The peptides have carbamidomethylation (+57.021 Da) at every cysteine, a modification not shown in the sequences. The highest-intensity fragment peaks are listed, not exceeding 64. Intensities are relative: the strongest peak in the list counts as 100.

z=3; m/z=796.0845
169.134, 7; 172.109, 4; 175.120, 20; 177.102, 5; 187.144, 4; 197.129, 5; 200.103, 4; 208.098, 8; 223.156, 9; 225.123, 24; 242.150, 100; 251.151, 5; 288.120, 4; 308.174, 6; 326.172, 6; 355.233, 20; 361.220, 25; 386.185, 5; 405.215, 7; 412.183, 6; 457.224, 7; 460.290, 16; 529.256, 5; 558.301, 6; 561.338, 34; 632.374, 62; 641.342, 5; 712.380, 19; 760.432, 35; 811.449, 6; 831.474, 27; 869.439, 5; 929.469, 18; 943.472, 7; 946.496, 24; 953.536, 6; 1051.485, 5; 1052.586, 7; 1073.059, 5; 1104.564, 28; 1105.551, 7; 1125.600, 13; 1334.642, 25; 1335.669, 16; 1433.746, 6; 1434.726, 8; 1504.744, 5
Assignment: LQLYQVHAVTEGTDAQATVSVR (99%)
Modified residues: none | Theoretical neutral mass: 2385.2288 Da | Error: +1.2 ppm | Intensity explained: 76% | Observed mass: 2385.232 Da | Residues the ladder does not order: L1-Q2, Y4-H7, T10-E11, G12-T13, S20-V21
Annotated peaks: 175.120 y1, 361.220 y3, 460.290 y4, 561.338 y5, 632.374 y6, 760.432 y7, 831.474 y8, 946.496 y9, 1104.564 y11, 1334.642 y13, 1433.746 y14, 1504.744 y15, 1073.059 y20^2, 242.150 b2, 355.233 b3, 953.536 b8, 1052.586 b9, 172.109 y3-H2O^2, 308.174 y6-NH3^2, 929.469 y9-NH3, 225.123 b2-NH3, 869.439 b16-NH3^2, 200.103 internal AQ, 288.120 internal TEG, 405.215 internal QLY

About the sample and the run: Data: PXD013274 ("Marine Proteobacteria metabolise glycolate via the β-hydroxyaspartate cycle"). Sample: Paracoccus denitrificans PD1222. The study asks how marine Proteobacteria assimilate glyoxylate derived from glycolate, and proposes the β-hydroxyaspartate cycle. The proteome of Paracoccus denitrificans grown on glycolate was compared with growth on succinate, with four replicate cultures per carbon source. Experimental condition: strain: PD1222; material: cells; time: mid-exponential phase; extract: SDS lysate, tryptic peptides (SP3). The protease used was trypsin. MS/MS acquired on Q Exactive.